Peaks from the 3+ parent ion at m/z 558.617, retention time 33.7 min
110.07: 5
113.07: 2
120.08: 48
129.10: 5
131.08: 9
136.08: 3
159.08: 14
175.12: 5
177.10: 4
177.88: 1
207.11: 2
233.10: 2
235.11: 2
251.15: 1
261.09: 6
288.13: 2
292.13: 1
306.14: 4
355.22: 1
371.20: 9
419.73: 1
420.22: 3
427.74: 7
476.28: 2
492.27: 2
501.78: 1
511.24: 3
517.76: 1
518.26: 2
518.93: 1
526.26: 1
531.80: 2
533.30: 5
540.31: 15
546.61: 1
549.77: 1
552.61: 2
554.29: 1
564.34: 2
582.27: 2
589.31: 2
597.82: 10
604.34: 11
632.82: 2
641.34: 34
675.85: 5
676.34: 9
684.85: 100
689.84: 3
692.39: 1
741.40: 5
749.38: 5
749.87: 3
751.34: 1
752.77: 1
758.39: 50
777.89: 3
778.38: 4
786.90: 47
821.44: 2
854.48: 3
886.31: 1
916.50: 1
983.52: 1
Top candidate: TGFSSDQIEQLHRR
P(correct): 99%
Other candidates: none found
Elemental formula: C70H112N24O24
Theoretical neutral mass: 1672.8281 Da
Source protein: Calcineurin B homologous protein 3 (TESC, Q96BS2)
Protein positions: 18-31
Organism: Homo sapiens
Fragment assignments:
110.07: 5 <H immonium>
113.07: 2 <unknown>
120.08: 48 <F immonium>
129.10: 5 <unknown>
131.08: 9 <a2+>
136.08: 3 <unknown>
159.08: 14 <b2+>
175.12: 5 <y1+>
177.10: 4 <unknown>
177.88: 1 <unknown>
207.11: 2 <int FS-CO>
233.10: 2 <unknown>
235.11: 2 <int FS>
251.15: 1 <int LH>
261.09: 6 <unknown>
288.13: 2 <b3-H2O+>
292.13: 1 <int GFS>
306.14: 4 <b3+>
355.22: 1 <y5++>
371.20: 9 <unknown>
419.73: 1 <y6++>
420.22: 3 <unknown>
427.74: 7 <unknown>
476.28: 2 <y7++>
492.27: 2 <unknown>
501.78: 1 <unknown>
511.24: 3 <unknown>
517.76: 1 <unknown>
518.26: 2 <unknown>
518.93: 1 <unknown>
526.26: 1 <unknown>
531.80: 2 <y8-NH3++>
533.30: 5 <unknown>
540.31: 15 <y8++>
546.61: 1 <unknown>
549.77: 1 <unknown>
552.61: 2 <precursor-H2O+++>
554.29: 1 <unknown>
564.34: 2 <y4-NH3+>
582.27: 2 <unknown>
589.31: 2 <y9-NH3++>
597.82: 10 <y9++>
604.34: 11 <unknown>
632.82: 2 <y10-NH3++>
641.34: 34 <y10++>
675.85: 5 <y11-H2O++>
676.34: 9 <y11-NH3++>
684.85: 100 <y11++>
689.84: 3 <unknown>
692.39: 1 <y5-NH3+>
741.40: 5 <unknown>
749.38: 5 <y12-H2O++>
749.87: 3 <y12-NH3++>
751.34: 1 <unknown>
752.77: 1 <unknown>
758.39: 50 <y12++>
777.89: 3 <y13-H2O++>
778.38: 4 <y13-NH3++>
786.90: 47 <y13++>
821.44: 2 <y6-NH3+>
854.48: 3 <unknown>
886.31: 1 <unknown>
916.50: 1 <unknown>
983.52: 1 <unknown>

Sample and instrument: The specimen is from Homo sapiens. The protein sample was treated with trypsin for digestion. Fragmented by HCD.